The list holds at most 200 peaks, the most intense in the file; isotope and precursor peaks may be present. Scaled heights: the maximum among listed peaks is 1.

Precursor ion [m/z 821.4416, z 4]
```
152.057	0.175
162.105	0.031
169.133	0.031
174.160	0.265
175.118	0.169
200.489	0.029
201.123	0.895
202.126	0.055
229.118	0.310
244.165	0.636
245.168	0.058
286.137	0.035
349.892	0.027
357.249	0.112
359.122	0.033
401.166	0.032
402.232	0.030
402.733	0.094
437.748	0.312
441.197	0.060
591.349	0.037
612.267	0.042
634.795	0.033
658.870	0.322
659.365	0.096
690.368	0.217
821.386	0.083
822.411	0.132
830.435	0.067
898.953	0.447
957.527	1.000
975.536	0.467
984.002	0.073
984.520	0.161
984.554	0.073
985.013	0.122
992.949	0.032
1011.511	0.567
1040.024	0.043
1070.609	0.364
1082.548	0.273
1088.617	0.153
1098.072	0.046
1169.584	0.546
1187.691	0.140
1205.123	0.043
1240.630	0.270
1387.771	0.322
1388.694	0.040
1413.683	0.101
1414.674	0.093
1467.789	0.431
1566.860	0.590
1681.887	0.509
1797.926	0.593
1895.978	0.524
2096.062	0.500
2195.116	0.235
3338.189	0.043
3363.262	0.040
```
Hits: {"DRIAPHLATLVEAVN[Deamidated]DVPASVEPSAVALRDR": "highly likely, 85%"}
Formula: C142H236N42O47 | Bond coverage: 14 of 30 | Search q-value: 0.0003 | Protein match: Nuclear anchorage protein 1 (anc-1, Q9N4M4) | Protein's organism: Caenorhabditis elegans | Precursor neutral mass: 3281.737 Da | Order not shown by the fragments: D1-H6, P18-E22, P23-D30
Peak annotations: 175.118 y(1), 201.123 internal-VE-CO, 202.126 internal-VE-CO 13C, 229.118 internal-VE, 286.137 internal-AVN[Deamidated], 401.166 internal-AVN[Deamidated]D, 402.232 b(7)^2+, 437.748 b(8)^2+, 658.870 b(12)^2+, 690.368 b(6), 898.953 y(17)^2+, 957.527 b(9)-H2O, 975.536 b(9), 984.002 y(19)^2+, 984.554 y(9), 1040.024 y(20)-NH3^2+, 1070.609 b(10)-H2O, 1088.617 b(10), 1098.072 y(21)^2+, 1187.691 b(11), 1205.123 y(23)^2+, 1387.771 b(13), 1467.789 y(14), 1566.860 y(15), 1681.887 y(16), 1797.926 b(17)-H2O, 1895.978 y(18), 2096.062 y(20), 2195.116 y(21)

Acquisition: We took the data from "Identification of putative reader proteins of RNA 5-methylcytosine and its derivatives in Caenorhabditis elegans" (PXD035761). Derived from Caenorhabditis elegans. Sample details: material: whole worm lysate, RNA bait pulldown; time: gravid adult; medium: NGM plates with E. coli HB101. The protease used was trypsin. Instrument: Q Exactive. Fragment peaks have been charge-reduced to 1+ wherever their charge could be determined.